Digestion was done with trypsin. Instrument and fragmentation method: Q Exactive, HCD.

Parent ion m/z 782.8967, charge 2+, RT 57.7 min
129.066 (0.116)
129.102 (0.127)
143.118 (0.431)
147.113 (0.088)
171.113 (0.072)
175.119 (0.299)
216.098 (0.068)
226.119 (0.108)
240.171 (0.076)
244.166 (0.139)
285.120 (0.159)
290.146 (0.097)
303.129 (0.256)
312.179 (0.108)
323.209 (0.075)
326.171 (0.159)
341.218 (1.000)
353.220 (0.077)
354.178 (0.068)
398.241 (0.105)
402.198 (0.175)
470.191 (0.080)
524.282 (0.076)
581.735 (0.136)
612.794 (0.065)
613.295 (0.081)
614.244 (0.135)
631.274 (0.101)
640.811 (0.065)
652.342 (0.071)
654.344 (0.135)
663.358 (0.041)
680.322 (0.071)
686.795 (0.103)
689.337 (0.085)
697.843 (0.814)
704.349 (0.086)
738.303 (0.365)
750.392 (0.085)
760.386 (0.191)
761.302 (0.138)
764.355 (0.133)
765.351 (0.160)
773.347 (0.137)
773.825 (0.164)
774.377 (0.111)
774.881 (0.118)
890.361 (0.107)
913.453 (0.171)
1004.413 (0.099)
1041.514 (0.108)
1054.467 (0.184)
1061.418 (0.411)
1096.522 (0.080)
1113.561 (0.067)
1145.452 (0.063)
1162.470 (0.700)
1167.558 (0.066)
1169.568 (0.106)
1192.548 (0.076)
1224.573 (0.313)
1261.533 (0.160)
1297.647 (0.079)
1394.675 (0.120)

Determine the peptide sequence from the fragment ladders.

For precursor m/z 782.8967 and charge 2+: neutral mass 1563.779 Da.

y ladder (C-terminus first), start = water + proton (19.018):
y1 147.113: +128.095 = K
y2 244.166: +97.053 = P
y3 341.218: +97.052 = P
y? 663.358: +322.140 = residues left unassigned
y? 750.392: +87.034 = S
y? 913.453: +163.061 = Y
y? 1041.514: +128.061 = Q
y? 1169.568: +128.054 = Q
y? 1394.675: +225.107 = a gap that may be P + Q (this step gives no order)
How far from the last y ion to MH+? 170.11 = L/I with the terminal +57.02

The b series is read from the N-terminus and starts from a proton (1.007):
b1 171.113: +170.106 = L/I with the terminal +57.02
b? 524.282: +353.169 = residues left unassigned
b? 652.342: +128.060 = Q
b? 1096.522: +444.180 = residues left unassigned
b? 1224.573: +128.051 = Q
Last b ion to whole peptide (MH+, less water): 322.20 = residues left unassigned

Given the precursor mass, the b ion at 1096.522 and the y ion at 663.358 break bonds that are 194.09 apart: a gap that may be G + H, or P + P (this step gives no order)

Reading, N- to C-terminus: [Carbamidomethyl]-L[225.107]QQYS[194.09]QPPK (unresolved stretches are given as masses). L = Leu or Ile.

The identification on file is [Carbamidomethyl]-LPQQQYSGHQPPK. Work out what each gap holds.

225.107 Da is PQ, whose residues add up to 225.111.
194.09 Da is GH, whose residues add up to 194.080.
Its calculated mass is 1563.779 Da, and the precursor gives 1563.779.

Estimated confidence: 0.90
Marked peaks: 129.10 -> y1-H2O, 143.12 -> a1, 147.11 -> y1, 171.11 -> b1, 226.12 -> int(PQ), 240.17 -> a2, 244.17 -> y2, 323.21 -> y3-H2O, 341.22 -> y3, 354.18 -> int(PQQ), 524.28 -> b4, 612.79 -> b10^2, 613.30 -> b10^2 13C, 640.81 -> y11-NH3^2, 652.34 -> b5, 663.36 -> y6, 689.34 -> y12-NH3^2, 697.84 -> y12^2, 750.39 -> y7, 774.38 -> parent-NH3^2, 774.88 -> parent-NH3^2 13C, 913.45 -> y8, 1041.51 -> y9, 1096.52 -> b9, 1169.57 -> y10, 1224.57 -> b10, 1394.68 -> y12